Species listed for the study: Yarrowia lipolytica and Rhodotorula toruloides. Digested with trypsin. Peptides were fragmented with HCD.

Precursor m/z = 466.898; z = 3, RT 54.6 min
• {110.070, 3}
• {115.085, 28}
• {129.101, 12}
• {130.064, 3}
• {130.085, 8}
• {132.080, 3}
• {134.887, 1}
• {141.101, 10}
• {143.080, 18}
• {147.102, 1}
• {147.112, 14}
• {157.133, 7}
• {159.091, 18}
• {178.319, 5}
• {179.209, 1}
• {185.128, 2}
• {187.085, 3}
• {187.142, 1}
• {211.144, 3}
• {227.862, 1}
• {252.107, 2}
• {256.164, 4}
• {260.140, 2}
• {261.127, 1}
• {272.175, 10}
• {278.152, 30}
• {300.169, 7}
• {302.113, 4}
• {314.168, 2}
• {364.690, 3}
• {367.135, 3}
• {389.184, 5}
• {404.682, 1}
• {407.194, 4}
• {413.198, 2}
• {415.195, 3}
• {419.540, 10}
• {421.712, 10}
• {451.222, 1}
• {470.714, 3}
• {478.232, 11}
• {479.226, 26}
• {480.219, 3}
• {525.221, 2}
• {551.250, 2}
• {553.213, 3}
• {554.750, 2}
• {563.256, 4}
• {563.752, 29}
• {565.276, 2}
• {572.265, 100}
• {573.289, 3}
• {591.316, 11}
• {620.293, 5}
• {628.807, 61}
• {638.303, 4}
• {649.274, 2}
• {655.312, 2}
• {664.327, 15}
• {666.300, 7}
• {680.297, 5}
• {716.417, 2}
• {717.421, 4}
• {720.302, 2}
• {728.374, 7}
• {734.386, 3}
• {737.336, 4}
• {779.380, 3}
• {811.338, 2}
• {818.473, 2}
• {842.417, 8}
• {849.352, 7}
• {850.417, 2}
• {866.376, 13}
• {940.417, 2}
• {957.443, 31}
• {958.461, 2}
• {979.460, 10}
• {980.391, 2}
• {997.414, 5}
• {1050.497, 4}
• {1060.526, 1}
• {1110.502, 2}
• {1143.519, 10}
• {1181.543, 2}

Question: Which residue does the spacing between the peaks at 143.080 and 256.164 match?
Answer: Measured gap 113.084 versus residue mass 113.084: a match to leucine or isoleucine (L/I).

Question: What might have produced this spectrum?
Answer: AALWDNHLAEMK
Posterior probability: 0.99

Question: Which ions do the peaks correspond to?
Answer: 572.265 (y9++), 628.807 (y10++), 957.443 (y8), 278.152 (y2), 563.752 (y9-NH3++), 115.085 (a2), 479.226 (y8++), 143.080 (b2), 159.091 (W immonium), 664.327 (y11++), 147.112 (y1), 129.101 (y1-H2O), 478.232 (y4), 591.316 (y5), 272.175 (int. LW-CO), 1143.519 (y9), 419.540 (y10+++), 421.712 (y7++), 842.417 (y7), 130.085 (y1-NH3), 300.169 (int. LW), 157.133 (int. AL-CO), 728.374 (y6), 620.293 (y10-NH3++), 389.184 (y3-H2O), 302.113 (int. WD), 407.194 (y3), 256.164 (b3), 563.256 (y9-H2O++), 367.135 (int. DNH), 364.690 (y6++), 553.213 (int. WDNH), 470.714 (y8-NH3++), 480.219 (int. DNHL), 415.195 (int. LWD), 110.070 (H immonium), 940.417 (y8-NH3), 252.107 (int. NH), 413.198 (y7-NH3++), 185.128 (int. AL), 260.140 (y2-H2O), 314.168 (int. LAE), 261.127 (y2-NH3)